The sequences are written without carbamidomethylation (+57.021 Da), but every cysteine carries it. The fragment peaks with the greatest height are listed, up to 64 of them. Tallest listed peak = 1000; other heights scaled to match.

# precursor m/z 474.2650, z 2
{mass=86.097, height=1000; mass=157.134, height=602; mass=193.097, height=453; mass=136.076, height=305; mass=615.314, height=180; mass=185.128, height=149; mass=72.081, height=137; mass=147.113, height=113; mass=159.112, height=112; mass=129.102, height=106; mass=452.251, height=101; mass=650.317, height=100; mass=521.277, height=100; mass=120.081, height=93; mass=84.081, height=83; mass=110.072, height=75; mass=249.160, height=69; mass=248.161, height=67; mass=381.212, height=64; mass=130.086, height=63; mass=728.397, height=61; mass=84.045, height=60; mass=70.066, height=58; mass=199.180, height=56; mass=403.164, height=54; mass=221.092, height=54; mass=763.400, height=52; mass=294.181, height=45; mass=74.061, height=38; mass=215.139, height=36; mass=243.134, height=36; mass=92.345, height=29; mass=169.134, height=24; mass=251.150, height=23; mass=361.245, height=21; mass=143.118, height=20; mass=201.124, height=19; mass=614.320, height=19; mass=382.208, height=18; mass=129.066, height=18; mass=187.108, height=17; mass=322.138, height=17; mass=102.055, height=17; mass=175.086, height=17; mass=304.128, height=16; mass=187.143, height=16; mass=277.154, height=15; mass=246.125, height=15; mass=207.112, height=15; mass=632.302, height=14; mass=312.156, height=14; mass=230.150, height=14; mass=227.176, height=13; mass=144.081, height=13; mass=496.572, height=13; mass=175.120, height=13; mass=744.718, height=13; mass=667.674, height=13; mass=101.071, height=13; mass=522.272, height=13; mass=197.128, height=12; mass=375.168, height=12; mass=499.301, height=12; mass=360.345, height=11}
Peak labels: 147.11 y1, 248.16 y2, 361.25 y3, 521.28 y4, 650.32 y5, 763.40 y6, 382.21 y6^2+, 185.13 b2, 129.10 y1-18, 130.09 y1-17, 230.15 y2-18, 632.30 y5-18, 157.13 a2, 187.14 LT-28 internal, 197.13 LT-18 internal, 199.18 LL-28 internal, 215.14 LT internal, 227.18 LL internal, 243.13 LE internal, 375.17 CLT internal, 403.16 LEC internal, 74.06 imm(T), 84.05 imm(E-18), 84.08 imm(K-17), 86.10 imm(L/I), 102.06 imm(E)
Ranked matches:
1) ALLECLTK (prob. 0.99)
Chemical formula: C41H74N10O13S | Mass error: -0.3 ppm | Matched intensity: 56% | Cleavages seen: 6 of 7 | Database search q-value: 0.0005 | Observed mass: 946.515 Da
Further peaks fit a co-eluting peptide: GYIYASFK (2+, m/z 474.74): 221.09 b2, 294.18 y2, 381.21 y3, 452.25 y4, 615.31 y5, 728.40 y6

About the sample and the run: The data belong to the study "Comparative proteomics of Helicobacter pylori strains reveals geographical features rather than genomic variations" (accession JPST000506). Sample conditions: organism: Helicobacter pylori. Protein digestion was performed with trypsin.